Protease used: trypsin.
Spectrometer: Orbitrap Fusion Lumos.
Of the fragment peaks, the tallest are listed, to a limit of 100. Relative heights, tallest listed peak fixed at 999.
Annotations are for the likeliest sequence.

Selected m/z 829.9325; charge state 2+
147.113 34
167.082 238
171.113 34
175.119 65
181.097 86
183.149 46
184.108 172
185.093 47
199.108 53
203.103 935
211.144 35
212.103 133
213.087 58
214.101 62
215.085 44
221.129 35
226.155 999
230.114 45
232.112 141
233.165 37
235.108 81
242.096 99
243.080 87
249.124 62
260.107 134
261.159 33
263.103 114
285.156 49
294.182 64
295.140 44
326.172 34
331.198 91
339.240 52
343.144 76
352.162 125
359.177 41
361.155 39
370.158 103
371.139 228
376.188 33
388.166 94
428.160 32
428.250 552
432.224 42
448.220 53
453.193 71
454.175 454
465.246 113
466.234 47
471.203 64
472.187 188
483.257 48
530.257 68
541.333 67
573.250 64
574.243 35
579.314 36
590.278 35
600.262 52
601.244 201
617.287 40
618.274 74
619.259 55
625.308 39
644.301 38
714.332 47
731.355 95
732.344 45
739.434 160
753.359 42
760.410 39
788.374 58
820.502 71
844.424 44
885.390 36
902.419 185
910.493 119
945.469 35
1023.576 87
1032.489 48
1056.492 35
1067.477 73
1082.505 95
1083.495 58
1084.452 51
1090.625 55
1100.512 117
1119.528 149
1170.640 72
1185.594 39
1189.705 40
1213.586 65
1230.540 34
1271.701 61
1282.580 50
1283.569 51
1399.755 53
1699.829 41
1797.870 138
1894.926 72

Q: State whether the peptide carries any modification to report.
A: No.

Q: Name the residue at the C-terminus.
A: S (serine).

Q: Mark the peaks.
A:
203.103,y_2
331.198,y_3
428.250,y_4
541.333,y_5
739.434,y_7
910.493,y_9
1023.576,y_10
1170.640,y_11
1271.701,y_12
1399.755,y_13
260.107,b_2
388.166,b_3
185.093,y_2-H2O
242.096,b_2-H2O
243.080,b_2-NH3
370.158,b_3-H2O
371.139,b_3-NH3
471.203,b_4-H2O
472.187,b_4-NH3
618.274,b_5-H2O
619.259,b_5-NH3
731.355,b_6-H2O
732.344,b_6-NH3
788.374,b_7-H2O
902.419,b_8-H2O
1100.512,b_10-H2O
232.112,a_2
171.113,int(LG)
181.097,int(PT-H2O)
183.149,int(IP-CO)
184.108,int(NP-CO)
199.108,int(PT)
211.144,int(IP)
212.103,int(NP)
221.129,int(TF-CO)
226.155,int(PK)
230.114,int(QT)
233.165,int(FL-CO)
249.124,int(TF)
261.159,int(FL)
285.156,int(LGN)
339.240,int(IPK)
343.144,int(MQT-H2O)
361.155,int(MQT)
432.224,int(FLGN)

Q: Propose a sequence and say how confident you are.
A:
#1 QMQTFLGNPTIPKPS 99%

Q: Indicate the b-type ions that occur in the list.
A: b2 and b3.

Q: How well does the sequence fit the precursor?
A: With a calculated m/z of 829.9322, the error comes to +0.4 ppm.

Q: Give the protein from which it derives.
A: Amine oxidase domain-containing protein (g.28406, A0A1B6GBZ3, Cuerna arida), residues 446 to 460.